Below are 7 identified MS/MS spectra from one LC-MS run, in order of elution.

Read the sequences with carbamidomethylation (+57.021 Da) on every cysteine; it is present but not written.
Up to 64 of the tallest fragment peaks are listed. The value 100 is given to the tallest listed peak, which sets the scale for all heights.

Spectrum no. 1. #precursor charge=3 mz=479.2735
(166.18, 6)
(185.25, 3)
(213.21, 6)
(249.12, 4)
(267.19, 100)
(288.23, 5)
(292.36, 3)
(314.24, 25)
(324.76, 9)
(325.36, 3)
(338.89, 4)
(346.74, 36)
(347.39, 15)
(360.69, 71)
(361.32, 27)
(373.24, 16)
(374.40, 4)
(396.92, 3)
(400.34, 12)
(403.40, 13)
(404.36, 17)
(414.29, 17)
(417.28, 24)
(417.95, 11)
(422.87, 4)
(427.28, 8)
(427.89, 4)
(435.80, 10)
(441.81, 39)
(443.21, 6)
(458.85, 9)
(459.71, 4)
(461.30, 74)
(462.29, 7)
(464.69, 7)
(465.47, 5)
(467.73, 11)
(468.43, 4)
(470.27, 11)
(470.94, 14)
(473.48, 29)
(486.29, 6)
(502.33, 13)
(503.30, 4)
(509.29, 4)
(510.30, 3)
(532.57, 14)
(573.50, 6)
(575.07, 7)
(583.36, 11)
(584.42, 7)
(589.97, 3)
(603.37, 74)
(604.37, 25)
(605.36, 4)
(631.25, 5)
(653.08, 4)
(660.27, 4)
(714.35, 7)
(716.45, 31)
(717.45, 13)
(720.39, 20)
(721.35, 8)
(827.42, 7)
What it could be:
- TRDLPHITVDRL (99%)
Chemical formula: C62H106N20O19; Calculated mass: 1434.7943 Da; Cleavages seen: 10 of 11; Order taken from the database: T1-R2
Peak assignments:
(166.18, 6) unknown
(185.25, 3) unknown
(213.21, 6) unknown
(249.12, 4) unknown
(267.19, 100) unknown
(288.23, 5) y(2)
(292.36, 3) unknown
(314.24, 25) unknown
(324.76, 9) unknown
(325.36, 3) unknown
(338.89, 4) unknown
(346.74, 36) unknown
(347.39, 15) unknown
(360.69, 71) b(6)^2
(361.32, 27) unknown
(373.24, 16) b(3)
(374.40, 4) b(3) 13C
(396.92, 3) unknown
(400.34, 12) unknown
(403.40, 13) y(3)
(404.36, 17) unknown
(414.29, 17) unknown
(417.28, 24) b(7)^2
(417.95, 11) unknown
(422.87, 4) unknown
(427.28, 8) y(7)^2
(427.89, 4) unknown
(435.80, 10) b(11)^3
(441.81, 39) unknown
(443.21, 6) unknown
(458.85, 9) b(8)-H2O^2
(459.71, 4) unknown
(461.30, 74) unknown
(462.29, 7) unknown
(464.69, 7) unknown
(465.47, 5) unknown
(467.73, 11) b(8)^2
(468.43, 4) unknown
(470.27, 11) unknown
(470.94, 14) unknown
(473.48, 29) precursor-H2O^3
(486.29, 6) b(4)
(502.33, 13) y(4)
(503.30, 4) y(4) 13C
(509.29, 4) unknown
(510.30, 3) unknown
(532.57, 14) y(9)^2
(573.50, 6) unknown
(575.07, 7) unknown
(583.36, 11) b(5)
(584.42, 7) unknown
(589.97, 3) y(10)^2
(603.37, 74) y(5)
(604.37, 25) y(5) 13C
(605.36, 4) unknown
(631.25, 5) unknown
(653.08, 4) b(11)^2
(660.27, 4) unknown
(714.35, 7) unknown
(716.45, 31) y(6)
(717.45, 13) y(6) 13C
(720.39, 20) b(6)
(721.35, 8) b(6) 13C
(827.42, 7) unknown

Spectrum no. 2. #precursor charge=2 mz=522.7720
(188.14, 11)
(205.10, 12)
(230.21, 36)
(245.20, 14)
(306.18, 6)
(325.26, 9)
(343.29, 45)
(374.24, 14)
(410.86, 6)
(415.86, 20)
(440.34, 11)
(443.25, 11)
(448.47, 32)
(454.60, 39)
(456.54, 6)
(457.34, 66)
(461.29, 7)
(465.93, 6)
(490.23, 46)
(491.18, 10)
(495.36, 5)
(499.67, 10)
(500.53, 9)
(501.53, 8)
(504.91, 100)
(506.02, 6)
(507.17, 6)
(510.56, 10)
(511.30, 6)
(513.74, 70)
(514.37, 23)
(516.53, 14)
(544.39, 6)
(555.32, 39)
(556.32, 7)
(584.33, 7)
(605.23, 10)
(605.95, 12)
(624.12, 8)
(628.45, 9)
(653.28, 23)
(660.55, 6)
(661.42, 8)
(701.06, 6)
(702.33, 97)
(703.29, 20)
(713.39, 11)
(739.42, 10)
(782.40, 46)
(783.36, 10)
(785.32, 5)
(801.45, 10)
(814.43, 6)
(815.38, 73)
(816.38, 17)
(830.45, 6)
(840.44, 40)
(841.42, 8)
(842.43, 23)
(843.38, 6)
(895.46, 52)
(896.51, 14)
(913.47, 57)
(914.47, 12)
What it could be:
- TKIPDPSTW (99%)
Chemical formula: C48H73N11O15; Calculated mass: 1043.5288 Da; Cleavages seen: 6 of 8; Order taken from the database: T1-K2, P6-S7
Peak assignments:
(188.14, 11) unknown
(205.10, 12) y(1)
(230.21, 36) b(2)
(245.20, 14) unknown
(306.18, 6) y(2)
(325.26, 9) b(3)-H2O
(343.29, 45) b(3)
(374.24, 14) unknown
(410.86, 6) unknown
(415.86, 20) unknown
(440.34, 11) b(4)
(443.25, 11) unknown
(448.47, 32) unknown
(454.60, 39) unknown
(456.54, 6) unknown
(457.34, 66) unknown
(461.29, 7) unknown
(465.93, 6) unknown
(490.23, 46) y(4)
(491.18, 10) y(4) 13C
(495.36, 5) unknown
(499.67, 10) unknown
(500.53, 9) unknown
(501.53, 8) unknown
(504.91, 100) unknown
(506.02, 6) unknown
(507.17, 6) unknown
(510.56, 10) unknown
(511.30, 6) unknown
(513.74, 70) precursor-H2O^2
(514.37, 23) unknown
(516.53, 14) unknown
(544.39, 6) unknown
(555.32, 39) b(5)
(556.32, 7) b(5) 13C
(584.33, 7) unknown
(605.23, 10) y(5)
(605.95, 12) unknown
(624.12, 8) unknown
(628.45, 9) unknown
(653.28, 23) unknown
(660.55, 6) unknown
(661.42, 8) unknown
(701.06, 6) unknown
(702.33, 97) y(6)
(703.29, 20) y(6) 13C
(713.39, 11) unknown
(739.42, 10) b(7)
(782.40, 46) unknown
(783.36, 10) unknown
(785.32, 5) unknown
(801.45, 10) unknown
(814.43, 6) unknown
(815.38, 73) y(7)
(816.38, 17) y(7) 13C
(830.45, 6) unknown
(840.44, 40) b(8)
(841.42, 8) b(8) 13C
(842.43, 23) unknown
(843.38, 6) unknown
(895.46, 52) unknown
(896.51, 14) unknown
(913.47, 57) unknown
(914.47, 12) unknown

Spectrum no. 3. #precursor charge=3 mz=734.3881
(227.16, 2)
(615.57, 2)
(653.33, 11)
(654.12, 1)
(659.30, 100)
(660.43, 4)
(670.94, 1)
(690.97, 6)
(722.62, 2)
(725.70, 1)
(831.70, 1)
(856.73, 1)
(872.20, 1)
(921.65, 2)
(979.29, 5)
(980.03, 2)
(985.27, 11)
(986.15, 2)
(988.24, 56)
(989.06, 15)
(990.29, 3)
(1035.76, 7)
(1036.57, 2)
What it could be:
- ILPSEGKMQQVENGLSEKTL (90%)
Chemical formula: C94H161N25O33S; Calculated mass: 2200.1409 Da; Cleavages seen: 2 of 19; Order taken from the database: P3-K18, T19-L20
Peak assignments:
(227.16, 2) unknown
(615.57, 2) unknown
(653.33, 11) y(18)-H2O^3
(654.12, 1) unknown
(659.30, 100) y(18)^3
(660.43, 4) unknown
(670.94, 1) unknown
(690.97, 6) unknown
(722.62, 2) unknown
(725.70, 1) unknown
(831.70, 1) unknown
(856.73, 1) unknown
(872.20, 1) unknown
(921.65, 2) unknown
(979.29, 5) y(18)-H2O^2
(980.03, 2) unknown
(985.27, 11) b(18)^2
(986.15, 2) unknown
(988.24, 56) y(18)^2
(989.06, 15) unknown
(990.29, 3) unknown
(1035.76, 7) unknown
(1036.57, 2) unknown

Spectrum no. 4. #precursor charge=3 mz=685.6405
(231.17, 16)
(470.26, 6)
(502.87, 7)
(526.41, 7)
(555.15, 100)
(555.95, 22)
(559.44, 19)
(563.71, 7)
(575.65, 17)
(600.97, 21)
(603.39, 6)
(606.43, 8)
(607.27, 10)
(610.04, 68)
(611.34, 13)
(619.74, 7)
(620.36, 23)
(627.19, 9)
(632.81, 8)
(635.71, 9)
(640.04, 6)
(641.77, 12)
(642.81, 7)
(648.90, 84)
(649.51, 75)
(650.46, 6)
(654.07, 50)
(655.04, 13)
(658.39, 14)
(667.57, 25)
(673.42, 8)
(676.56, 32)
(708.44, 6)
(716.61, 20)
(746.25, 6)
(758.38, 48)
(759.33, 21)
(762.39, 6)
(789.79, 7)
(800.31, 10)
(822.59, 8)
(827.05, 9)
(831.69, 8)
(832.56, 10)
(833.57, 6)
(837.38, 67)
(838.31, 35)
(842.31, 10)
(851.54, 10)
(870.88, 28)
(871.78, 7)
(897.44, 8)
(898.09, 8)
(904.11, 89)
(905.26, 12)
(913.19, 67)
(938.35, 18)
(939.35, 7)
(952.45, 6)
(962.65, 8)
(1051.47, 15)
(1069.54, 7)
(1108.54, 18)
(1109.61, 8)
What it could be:
- GGETKMVETALTPDACYPD (90%)
Chemical formula: C86H135N21O33S2; Calculated mass: 2053.8973 Da; Cleavages seen: 7 of 18; Order taken from the database: G1-E8, T9-A10, D14-C16, P18-D19
Peak assignments:
(231.17, 16) y(2)
(470.26, 6) unknown
(502.87, 7) b(10)^2
(526.41, 7) unknown
(555.15, 100) unknown
(555.95, 22) unknown
(559.44, 19) b(11)^2
(563.71, 7) unknown
(575.65, 17) unknown
(600.97, 21) b(12)-H2O^2
(603.39, 6) unknown
(606.43, 8) unknown
(607.27, 10) y(5)-H2O
(610.04, 68) b(12)^2
(611.34, 13) unknown
(619.74, 7) unknown
(620.36, 23) unknown
(627.19, 9) unknown
(632.81, 8) unknown
(635.71, 9) unknown
(640.04, 6) unknown
(641.77, 12) unknown
(642.81, 7) unknown
(648.90, 84) unknown
(649.51, 75) b(13)-H2O^2
(650.46, 6) unknown
(654.07, 50) unknown
(655.04, 13) unknown
(658.39, 14) b(13)^2
(667.57, 25) unknown
(673.42, 8) unknown
(676.56, 32) unknown
(708.44, 6) unknown
(716.61, 20) unknown
(746.25, 6) unknown
(758.38, 48) unknown
(759.33, 21) unknown
(762.39, 6) unknown
(789.79, 7) unknown
(800.31, 10) unknown
(822.59, 8) b(16)-H2O^2
(827.05, 9) unknown
(831.69, 8) b(16)^2
(832.56, 10) b(8)
(833.57, 6) b(8) 13C
(837.38, 67) y(7)
(838.31, 35) y(7) 13C
(842.31, 10) unknown
(851.54, 10) unknown
(870.88, 28) unknown
(871.78, 7) unknown
(897.44, 8) y(16)-H2O^2
(898.09, 8) unknown
(904.11, 89) b(17)-H2O^2
(905.26, 12) unknown
(913.19, 67) b(17)^2
(938.35, 18) y(8)
(939.35, 7) y(8) 13C
(952.45, 6) b(18)-H2O^2
(962.65, 8) unknown
(1051.47, 15) y(9)
(1069.54, 7) unknown
(1108.54, 18) unknown
(1109.61, 8) unknown

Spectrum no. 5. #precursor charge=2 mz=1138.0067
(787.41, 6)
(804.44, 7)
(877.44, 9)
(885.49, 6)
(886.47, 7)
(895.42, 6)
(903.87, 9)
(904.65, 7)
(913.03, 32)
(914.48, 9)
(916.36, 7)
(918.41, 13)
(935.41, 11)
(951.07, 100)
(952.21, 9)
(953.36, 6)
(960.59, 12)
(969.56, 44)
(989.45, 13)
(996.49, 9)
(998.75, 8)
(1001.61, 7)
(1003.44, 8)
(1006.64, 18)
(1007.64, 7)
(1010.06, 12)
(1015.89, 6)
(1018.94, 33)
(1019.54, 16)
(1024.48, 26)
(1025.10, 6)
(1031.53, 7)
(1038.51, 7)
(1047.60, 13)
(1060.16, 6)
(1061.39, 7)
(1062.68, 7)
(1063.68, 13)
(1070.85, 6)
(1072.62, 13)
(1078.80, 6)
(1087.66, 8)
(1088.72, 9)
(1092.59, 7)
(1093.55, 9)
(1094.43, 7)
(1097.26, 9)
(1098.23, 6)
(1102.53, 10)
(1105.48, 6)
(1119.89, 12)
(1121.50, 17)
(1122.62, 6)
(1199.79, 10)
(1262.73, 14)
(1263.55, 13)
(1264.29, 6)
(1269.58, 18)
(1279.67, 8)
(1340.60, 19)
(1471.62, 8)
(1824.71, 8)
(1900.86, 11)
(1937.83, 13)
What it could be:
- NAYIDNLMADGTCQDAAIVGY (90%)
Chemical formula: C96H147N25O35S2; Calculated mass: 2273.9933 Da; Cleavages seen: 7 of 20; Order taken from the database: N1-L7, G11-T12, C13-A17, V19-Y21
Peak assignments:
(787.41, 6) b(7)-NH3
(804.44, 7) b(7)
(877.44, 9) unknown
(885.49, 6) unknown
(886.47, 7) unknown
(895.42, 6) unknown
(903.87, 9) unknown
(904.65, 7) unknown
(913.03, 32) unknown
(914.48, 9) unknown
(916.36, 7) unknown
(918.41, 13) b(8)-NH3
(935.41, 11) b(8)
(951.07, 100) unknown
(952.21, 9) unknown
(953.36, 6) unknown
(960.59, 12) unknown
(969.56, 44) unknown
(989.45, 13) b(9)-NH3
(996.49, 9) y(9)
(998.75, 8) unknown
(1001.61, 7) unknown
(1003.44, 8) unknown
(1006.64, 18) b(9)
(1007.64, 7) b(9) 13C
(1010.06, 12) unknown
(1015.89, 6) unknown
(1018.94, 33) unknown
(1019.54, 16) unknown
(1024.48, 26) unknown
(1025.10, 6) unknown
(1031.53, 7) unknown
(1038.51, 7) unknown
(1047.60, 13) unknown
(1060.16, 6) unknown
(1061.39, 7) unknown
(1062.68, 7) unknown
(1063.68, 13) unknown
(1070.85, 6) unknown
(1072.62, 13) unknown
(1078.80, 6) unknown
(1087.66, 8) unknown
(1088.72, 9) unknown
(1092.59, 7) unknown
(1093.55, 9) a(10)
(1094.43, 7) unknown
(1097.26, 9) unknown
(1098.23, 6) unknown
(1102.53, 10) unknown
(1105.48, 6) unknown
(1119.89, 12) unknown
(1121.50, 17) b(10)
(1122.62, 6) b(10) 13C
(1199.79, 10) unknown
(1262.73, 14) unknown
(1263.55, 13) unknown
(1264.29, 6) unknown
(1269.58, 18) y(12)
(1279.67, 8) b(12)
(1340.60, 19) y(13)
(1471.62, 8) y(14)
(1824.71, 8) b(17)
(1900.86, 11) unknown
(1937.83, 13) b(18)

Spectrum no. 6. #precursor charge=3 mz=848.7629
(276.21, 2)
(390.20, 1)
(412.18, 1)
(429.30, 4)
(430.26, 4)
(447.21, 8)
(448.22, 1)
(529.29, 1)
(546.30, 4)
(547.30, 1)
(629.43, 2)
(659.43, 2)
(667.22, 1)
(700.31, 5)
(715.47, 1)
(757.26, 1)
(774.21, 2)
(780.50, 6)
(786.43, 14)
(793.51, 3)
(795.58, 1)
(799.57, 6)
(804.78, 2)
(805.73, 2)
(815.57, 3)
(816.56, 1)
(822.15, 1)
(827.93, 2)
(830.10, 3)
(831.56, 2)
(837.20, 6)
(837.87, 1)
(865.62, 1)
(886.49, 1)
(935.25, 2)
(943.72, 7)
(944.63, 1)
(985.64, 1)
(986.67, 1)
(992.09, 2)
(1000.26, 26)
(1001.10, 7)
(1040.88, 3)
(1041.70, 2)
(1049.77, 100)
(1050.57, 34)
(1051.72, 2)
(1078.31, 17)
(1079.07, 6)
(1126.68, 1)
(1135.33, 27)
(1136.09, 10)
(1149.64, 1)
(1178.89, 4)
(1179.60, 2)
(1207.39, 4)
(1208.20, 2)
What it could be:
- DNKDLECVTNLQEVARIVGNSGL (99%)
Chemical formula: C105H178N32O39S; Calculated mass: 2543.2650 Da; Cleavages seen: 10 of 22; Order taken from the database: D1-E13
Peak assignments:
(276.21, 2) unknown
(390.20, 1) unknown
(412.18, 1) unknown
(429.30, 4) unknown
(430.26, 4) unknown
(447.21, 8) y(5)
(448.22, 1) y(5) 13C
(529.29, 1) unknown
(546.30, 4) y(6)
(547.30, 1) y(6) 13C
(629.43, 2) unknown
(659.43, 2) unknown
(667.22, 1) unknown
(700.31, 5) unknown
(715.47, 1) unknown
(757.26, 1) unknown
(774.21, 2) unknown
(780.50, 6) b(13)^2
(786.43, 14) unknown
(793.51, 3) unknown
(795.58, 1) unknown
(799.57, 6) unknown
(804.78, 2) unknown
(805.73, 2) unknown
(815.57, 3) y(8)
(816.56, 1) y(8) 13C
(822.15, 1) unknown
(827.93, 2) unknown
(830.10, 3) b(14)^2
(831.56, 2) unknown
(837.20, 6) unknown
(837.87, 1) unknown
(865.62, 1) unknown
(886.49, 1) unknown
(935.25, 2) unknown
(943.72, 7) b(16)^2
(944.63, 1) unknown
(985.64, 1) unknown
(986.67, 1) unknown
(992.09, 2) unknown
(1000.26, 26) b(17)^2
(1001.10, 7) unknown
(1040.88, 3) unknown
(1041.70, 2) unknown
(1049.77, 100) b(18)^2
(1050.57, 34) unknown
(1051.72, 2) unknown
(1078.31, 17) b(19)^2
(1079.07, 6) unknown
(1126.68, 1) unknown
(1135.33, 27) b(20)^2
(1136.09, 10) unknown
(1149.64, 1) unknown
(1178.89, 4) b(21)^2
(1179.60, 2) unknown
(1207.39, 4) b(22)^2
(1208.20, 2) unknown

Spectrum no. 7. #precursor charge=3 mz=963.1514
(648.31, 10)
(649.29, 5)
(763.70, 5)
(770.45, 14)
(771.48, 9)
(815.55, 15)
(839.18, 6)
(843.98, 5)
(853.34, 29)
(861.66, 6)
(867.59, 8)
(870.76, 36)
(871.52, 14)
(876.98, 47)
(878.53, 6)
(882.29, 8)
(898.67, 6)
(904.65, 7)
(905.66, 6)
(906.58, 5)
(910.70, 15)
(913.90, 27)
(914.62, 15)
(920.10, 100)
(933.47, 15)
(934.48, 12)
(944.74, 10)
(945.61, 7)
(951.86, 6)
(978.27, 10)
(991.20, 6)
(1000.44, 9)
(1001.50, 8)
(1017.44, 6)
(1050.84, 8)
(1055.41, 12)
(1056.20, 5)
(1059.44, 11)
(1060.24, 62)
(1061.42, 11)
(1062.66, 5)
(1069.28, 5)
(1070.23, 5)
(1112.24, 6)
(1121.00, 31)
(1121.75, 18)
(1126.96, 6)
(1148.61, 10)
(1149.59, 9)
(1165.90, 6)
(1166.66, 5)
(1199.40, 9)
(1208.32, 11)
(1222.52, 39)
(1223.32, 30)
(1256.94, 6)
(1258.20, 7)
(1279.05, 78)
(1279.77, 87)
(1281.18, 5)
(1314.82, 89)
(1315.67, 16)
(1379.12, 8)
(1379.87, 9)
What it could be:
- GGDFDGVPRVPEGLEDVSKYPDLIAEL (90%)
Chemical formula: C129H199N31O44; Calculated mass: 2886.4287 Da; Cleavages seen: 8 of 26; Order taken from the database: G1-V7, P8-V10, P11-V17, P21-L23, A25-L27
Peak assignments:
(648.31, 10) b(7)
(649.29, 5) b(7) 13C
(763.70, 5) unknown
(770.45, 14) y(7)
(771.48, 9) y(7) 13C
(815.55, 15) unknown
(839.18, 6) unknown
(843.98, 5) unknown
(853.34, 29) unknown
(861.66, 6) unknown
(867.59, 8) unknown
(870.76, 36) b(17)^2
(871.52, 14) unknown
(876.98, 47) unknown
(878.53, 6) unknown
(882.29, 8) unknown
(898.67, 6) unknown
(904.65, 7) unknown
(905.66, 6) unknown
(906.58, 5) unknown
(910.70, 15) unknown
(913.90, 27) b(18)^2
(914.62, 15) unknown
(920.10, 100) unknown
(933.47, 15) y(8)
(934.48, 12) unknown
(944.74, 10) y(17)^2
(945.61, 7) unknown
(951.86, 6) unknown
(978.27, 10) b(19)^2
(991.20, 6) unknown
(1000.44, 9) b(10)
(1001.50, 8) unknown
(1017.44, 6) unknown
(1050.84, 8) unknown
(1055.41, 12) unknown
(1056.20, 5) unknown
(1059.44, 11) b(20)^2
(1060.24, 62) unknown
(1061.42, 11) unknown
(1062.66, 5) unknown
(1069.28, 5) unknown
(1070.23, 5) unknown
(1112.24, 6) unknown
(1121.00, 31) y(20)^2
(1121.75, 18) unknown
(1126.96, 6) unknown
(1148.61, 10) y(10)
(1149.59, 9) unknown
(1165.90, 6) unknown
(1166.66, 5) unknown
(1199.40, 9) unknown
(1208.32, 11) unknown
(1222.52, 39) b(23)^2
(1223.32, 30) unknown
(1256.94, 6) unknown
(1258.20, 7) unknown
(1279.05, 78) b(24)^2
(1279.77, 87) unknown
(1281.18, 5) unknown
(1314.82, 89) unknown
(1315.67, 16) unknown
(1379.12, 8) unknown
(1379.87, 9) unknown

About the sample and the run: The biological material was derived from Homo sapiens. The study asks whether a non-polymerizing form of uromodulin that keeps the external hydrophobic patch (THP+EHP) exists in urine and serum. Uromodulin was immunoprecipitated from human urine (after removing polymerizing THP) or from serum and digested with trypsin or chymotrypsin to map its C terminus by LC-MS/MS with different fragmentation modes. The sample: method: Orbitrap Fusion Lumos, chymotrypsin digest, CID. Cleaved with chymotrypsin. Precursor fragmentation: CID. Low-resolution MS/MS; allow 0.5 m/z on fragment masses.